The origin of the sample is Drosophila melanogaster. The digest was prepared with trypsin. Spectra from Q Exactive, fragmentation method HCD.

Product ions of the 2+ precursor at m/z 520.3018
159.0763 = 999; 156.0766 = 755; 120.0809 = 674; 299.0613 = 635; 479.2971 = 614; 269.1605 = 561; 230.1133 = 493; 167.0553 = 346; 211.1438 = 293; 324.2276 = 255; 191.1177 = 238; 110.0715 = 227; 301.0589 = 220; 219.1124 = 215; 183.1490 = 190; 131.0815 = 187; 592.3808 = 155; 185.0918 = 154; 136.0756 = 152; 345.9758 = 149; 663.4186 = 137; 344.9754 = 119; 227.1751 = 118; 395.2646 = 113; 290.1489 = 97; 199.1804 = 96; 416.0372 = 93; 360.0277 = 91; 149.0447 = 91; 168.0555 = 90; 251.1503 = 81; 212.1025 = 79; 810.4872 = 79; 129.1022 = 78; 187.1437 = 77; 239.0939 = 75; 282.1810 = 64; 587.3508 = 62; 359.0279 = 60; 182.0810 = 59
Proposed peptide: TGAFALPILH
P(correct): 0.99
Modified residues: none | Calculated mass: 1038.5862 Da | Precursor error: +2.7 ppm | Bond coverage: 7 of 9 | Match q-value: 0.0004 | Measured neutral mass: 1038.589 Da | Specificity: one end was not made by the enzyme
Identified fragments: imm. H at 110.0715 | imm. F at 120.0809 | a2+ at 131.0815 | y1+ at 156.0766 | b2+ at 159.0763 | int. LP-CO at 183.1490 | int. AF-CO at 191.1177 | int. IL-CO at 199.1804 | int. LP at 211.1438 | b3-H2O+ at 212.1025 | int. AF at 219.1124 | int. IL at 227.1751 | b3+ at 230.1133 | y2-H2O+ at 251.1503 | y2+ at 269.1605 | int. ALP at 282.1810 | int. AFA at 290.1489 | int. LPI at 324.2276 | int. ALPI at 395.2646 | y4+ at 479.2971 | y5+ at 592.3808 | y6+ at 663.4186 | y7+ at 810.4872